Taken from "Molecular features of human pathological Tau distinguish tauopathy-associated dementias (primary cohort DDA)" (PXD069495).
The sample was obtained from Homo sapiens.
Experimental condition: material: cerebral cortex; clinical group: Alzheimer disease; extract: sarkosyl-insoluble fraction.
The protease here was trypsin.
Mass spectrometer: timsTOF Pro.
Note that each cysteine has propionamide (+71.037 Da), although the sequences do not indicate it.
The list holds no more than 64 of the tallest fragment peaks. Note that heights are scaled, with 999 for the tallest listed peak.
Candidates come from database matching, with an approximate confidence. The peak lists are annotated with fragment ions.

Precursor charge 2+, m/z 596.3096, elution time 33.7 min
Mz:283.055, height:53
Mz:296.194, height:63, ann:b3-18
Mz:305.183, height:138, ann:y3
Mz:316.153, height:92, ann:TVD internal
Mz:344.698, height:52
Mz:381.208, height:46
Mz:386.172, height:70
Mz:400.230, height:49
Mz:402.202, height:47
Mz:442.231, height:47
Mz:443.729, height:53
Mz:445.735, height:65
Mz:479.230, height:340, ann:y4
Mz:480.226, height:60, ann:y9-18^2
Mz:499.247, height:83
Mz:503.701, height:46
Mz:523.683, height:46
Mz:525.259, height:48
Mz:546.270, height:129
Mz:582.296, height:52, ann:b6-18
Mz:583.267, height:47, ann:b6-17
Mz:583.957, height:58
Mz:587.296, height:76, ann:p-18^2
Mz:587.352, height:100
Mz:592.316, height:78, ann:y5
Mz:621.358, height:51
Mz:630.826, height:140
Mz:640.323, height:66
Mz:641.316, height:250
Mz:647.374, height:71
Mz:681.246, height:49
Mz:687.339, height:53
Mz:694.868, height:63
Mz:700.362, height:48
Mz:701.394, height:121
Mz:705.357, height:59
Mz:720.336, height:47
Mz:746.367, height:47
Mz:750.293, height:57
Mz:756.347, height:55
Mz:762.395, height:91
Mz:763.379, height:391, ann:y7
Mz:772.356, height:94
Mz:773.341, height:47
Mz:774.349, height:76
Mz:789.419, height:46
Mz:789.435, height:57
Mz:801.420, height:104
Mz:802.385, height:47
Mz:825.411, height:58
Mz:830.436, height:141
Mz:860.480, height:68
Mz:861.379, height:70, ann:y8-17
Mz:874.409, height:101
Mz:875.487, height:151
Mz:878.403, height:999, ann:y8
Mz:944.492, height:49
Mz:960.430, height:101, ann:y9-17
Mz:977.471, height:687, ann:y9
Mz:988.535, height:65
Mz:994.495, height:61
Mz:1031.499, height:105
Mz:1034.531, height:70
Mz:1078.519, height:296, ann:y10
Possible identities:
1. ITVDGNICTGK - firm
Modified residues: only the fixed ones
Mass error: +6.8 ppm
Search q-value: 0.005
Source protein: NADH dehydrogenase [ubiquinone] 1 alpha subcomplex subunit 10, mitochondrial (NDUFA10, O95299)
Residues: 60-70
Organism: Homo sapiens
Measured neutral mass: 1190.605 Da
Order taken from the database: G5-N6, T9-K11